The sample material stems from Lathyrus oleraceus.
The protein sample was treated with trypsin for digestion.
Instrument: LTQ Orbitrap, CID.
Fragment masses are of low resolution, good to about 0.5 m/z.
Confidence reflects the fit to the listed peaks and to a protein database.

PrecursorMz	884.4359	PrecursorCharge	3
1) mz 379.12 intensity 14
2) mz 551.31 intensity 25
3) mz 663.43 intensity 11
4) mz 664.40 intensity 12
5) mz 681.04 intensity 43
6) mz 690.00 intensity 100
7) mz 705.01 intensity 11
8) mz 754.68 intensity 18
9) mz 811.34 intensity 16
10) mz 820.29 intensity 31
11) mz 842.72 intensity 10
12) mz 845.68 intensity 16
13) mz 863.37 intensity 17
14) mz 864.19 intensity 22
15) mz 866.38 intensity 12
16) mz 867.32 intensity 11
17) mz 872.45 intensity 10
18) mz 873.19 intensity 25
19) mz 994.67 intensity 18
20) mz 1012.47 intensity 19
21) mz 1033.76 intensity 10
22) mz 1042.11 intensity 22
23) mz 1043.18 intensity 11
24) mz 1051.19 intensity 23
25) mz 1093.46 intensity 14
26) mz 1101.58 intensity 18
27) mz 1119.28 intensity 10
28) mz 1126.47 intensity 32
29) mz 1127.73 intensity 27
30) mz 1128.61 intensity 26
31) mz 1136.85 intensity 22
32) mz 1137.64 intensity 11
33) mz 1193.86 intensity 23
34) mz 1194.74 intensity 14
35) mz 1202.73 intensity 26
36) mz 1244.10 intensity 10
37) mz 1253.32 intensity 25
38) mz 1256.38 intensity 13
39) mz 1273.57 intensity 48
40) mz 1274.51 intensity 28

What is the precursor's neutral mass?
A neutral mass of 2650.286 Da follows from (m/z − 1.00728) × 3.

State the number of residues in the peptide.
It has 25 residues.

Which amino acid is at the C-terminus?
Residue: lysine (K).

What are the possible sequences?
SRATVNSFASSGNVFNSNFITAMTK [99%]

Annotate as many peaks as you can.
y3 379.12, y5 551.31, y6 664.40, b14-18^2+ 681.04, b14^2+ 690.00, y7 811.34, b16^2+ 820.29, b8 863.37, b17^2+ 864.19, b19^2+ 994.67, y9 1012.47, b20-18^2+ 1042.11, b20^2+ 1051.19, b21^2+ 1101.58, y10 1126.47, b22^2+ 1136.85, b23^2+ 1202.73, b24-18^2+ 1244.10, b24^2+ 1253.32, y11 1273.57, y11 isotope 1274.51

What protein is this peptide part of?
Peroxidase (KIW84_042540, A0A9D4XB92, Pisum sativum), residues 289 to 313.

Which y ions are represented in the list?
y3, y5, y6, y7, y9, y10 and y11.

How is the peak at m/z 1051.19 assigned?
Ion: b20^2+. m/z: 1051.19. Corresponds to the first 20 residues (SRATVNSFASSGNVFNSNFI), charge 2+.

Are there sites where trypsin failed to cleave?
Yes, 1; the enzyme did not cut after R2.